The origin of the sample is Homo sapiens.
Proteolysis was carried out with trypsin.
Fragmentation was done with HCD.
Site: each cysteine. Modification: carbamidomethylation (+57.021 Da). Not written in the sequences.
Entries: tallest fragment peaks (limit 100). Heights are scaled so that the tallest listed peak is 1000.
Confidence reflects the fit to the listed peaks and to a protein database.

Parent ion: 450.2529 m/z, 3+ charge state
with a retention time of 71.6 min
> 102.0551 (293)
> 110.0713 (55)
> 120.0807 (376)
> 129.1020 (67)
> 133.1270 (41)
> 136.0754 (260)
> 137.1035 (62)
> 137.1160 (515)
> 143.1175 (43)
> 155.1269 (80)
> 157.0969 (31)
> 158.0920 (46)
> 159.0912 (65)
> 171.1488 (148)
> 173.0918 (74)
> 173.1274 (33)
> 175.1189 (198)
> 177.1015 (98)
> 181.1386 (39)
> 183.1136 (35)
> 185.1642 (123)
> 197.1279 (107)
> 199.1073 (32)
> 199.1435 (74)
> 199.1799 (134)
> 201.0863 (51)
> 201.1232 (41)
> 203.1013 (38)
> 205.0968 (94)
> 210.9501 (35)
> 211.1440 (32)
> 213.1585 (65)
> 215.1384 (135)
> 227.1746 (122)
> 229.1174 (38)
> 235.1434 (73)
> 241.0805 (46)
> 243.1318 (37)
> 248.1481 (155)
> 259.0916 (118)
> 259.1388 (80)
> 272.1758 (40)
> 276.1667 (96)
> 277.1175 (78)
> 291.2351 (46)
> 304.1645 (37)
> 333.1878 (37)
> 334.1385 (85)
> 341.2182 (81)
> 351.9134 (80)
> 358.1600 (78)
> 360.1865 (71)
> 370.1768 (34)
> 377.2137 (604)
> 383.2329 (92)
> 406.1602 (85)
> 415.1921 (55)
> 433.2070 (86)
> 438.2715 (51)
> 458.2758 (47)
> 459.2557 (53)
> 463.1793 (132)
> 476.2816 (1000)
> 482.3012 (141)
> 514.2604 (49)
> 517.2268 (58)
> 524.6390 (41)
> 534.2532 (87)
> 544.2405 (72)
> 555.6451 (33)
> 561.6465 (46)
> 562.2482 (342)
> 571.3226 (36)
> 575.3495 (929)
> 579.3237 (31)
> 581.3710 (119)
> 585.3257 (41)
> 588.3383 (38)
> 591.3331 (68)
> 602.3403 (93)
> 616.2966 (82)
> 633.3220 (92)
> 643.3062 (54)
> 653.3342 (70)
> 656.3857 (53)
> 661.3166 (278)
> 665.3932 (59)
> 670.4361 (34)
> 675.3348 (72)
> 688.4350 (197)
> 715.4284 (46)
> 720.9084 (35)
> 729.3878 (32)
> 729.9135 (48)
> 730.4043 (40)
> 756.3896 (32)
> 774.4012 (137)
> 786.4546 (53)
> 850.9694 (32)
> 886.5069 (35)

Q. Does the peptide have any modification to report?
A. Nope.

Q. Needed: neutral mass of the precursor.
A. Mass (neutral) 1347.737 Da, computed as (m/z − 1.00728) × 3.

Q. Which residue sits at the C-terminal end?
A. Arginine (R).

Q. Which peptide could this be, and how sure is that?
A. VGFEEVIVVTTR (high, 99%)

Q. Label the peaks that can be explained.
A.
102.0551 immonium E
120.0807 immonium F
129.1020 a2
157.0969 b2
158.0920 y1-NH3
171.1488 internal VV-CO
173.1274 internal VT-CO
175.1189 y1
177.1015 internal GF-CO
183.1136 internal VT-H2O
185.1642 internal VI-CO
199.1435 internal VV
201.1232 internal VT
203.1013 internal TT
205.0968 internal GF
213.1585 internal VI
229.1174 internal EV
241.0805 internal EE-H2O
259.0916 internal EE
259.1388 y2-NH3
276.1667 y2
277.1175 internal FE
304.1645 b3
334.1385 internal GFE
358.1600 internal EEV
360.1865 y3-NH3
377.2137 y3
406.1602 internal FEE
415.1921 b4-H2O
433.2070 b4
458.2758 y4-H2O
459.2557 y4-NH3
463.1793 internal GFEE
476.2816 y4
534.2532 a5
544.2405 b5-H2O
562.2482 b5
575.3495 y5
633.3220 a6
643.3062 b6-H2O
661.3166 b6
688.4350 y6
756.3896 b7-H2O
774.4012 b7

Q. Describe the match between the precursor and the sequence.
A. The calculated m/z comes out at 450.2539, for an error of -2.2 ppm.

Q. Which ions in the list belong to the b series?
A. b2, b3, b4, b5, b6 and b7.